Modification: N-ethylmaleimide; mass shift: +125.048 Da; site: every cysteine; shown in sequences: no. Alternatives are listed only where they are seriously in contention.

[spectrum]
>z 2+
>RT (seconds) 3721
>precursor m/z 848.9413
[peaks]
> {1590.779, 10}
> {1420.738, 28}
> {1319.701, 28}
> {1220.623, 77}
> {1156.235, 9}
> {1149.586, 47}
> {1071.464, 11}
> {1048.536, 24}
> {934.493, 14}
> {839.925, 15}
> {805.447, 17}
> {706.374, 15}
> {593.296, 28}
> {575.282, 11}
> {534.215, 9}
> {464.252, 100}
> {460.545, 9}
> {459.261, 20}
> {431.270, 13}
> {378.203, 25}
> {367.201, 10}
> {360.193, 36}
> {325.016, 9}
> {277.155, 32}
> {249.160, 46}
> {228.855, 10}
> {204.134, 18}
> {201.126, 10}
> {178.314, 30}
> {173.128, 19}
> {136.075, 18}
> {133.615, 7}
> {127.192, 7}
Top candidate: LYTVATNEVLEPYGK
Estimated confidence: 99%
Lower-ranked matches: none close
PTMs: none | Share of listed intensity explained: 80% | Order not fixed by the main ion series: L1-Y2, G14-K15
Peak annotations:
- 464.252: y4
- 1220.623: y11
- 1149.586: y10
- 249.160: a2
- 360.193: b3-H2O
- 277.155: b2
- 593.296: y5
- 1319.701: y12
- 1420.738: y13
- 378.203: b3
- 1048.536: y9
- 459.261: b4-H2O
- 173.128: int TV-CO
- 136.075: Y immonium
- 204.134: y2
- 805.447: y7
- 706.374: y6
- 934.493: y8
- 201.126: int TV
- 367.201: y3

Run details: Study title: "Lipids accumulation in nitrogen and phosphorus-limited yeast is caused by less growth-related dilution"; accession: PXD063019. The study's record names Yarrowia lipolytica and Rhodotorula toruloides. Digestion enzyme: trypsin. Fragmentation was done with HCD.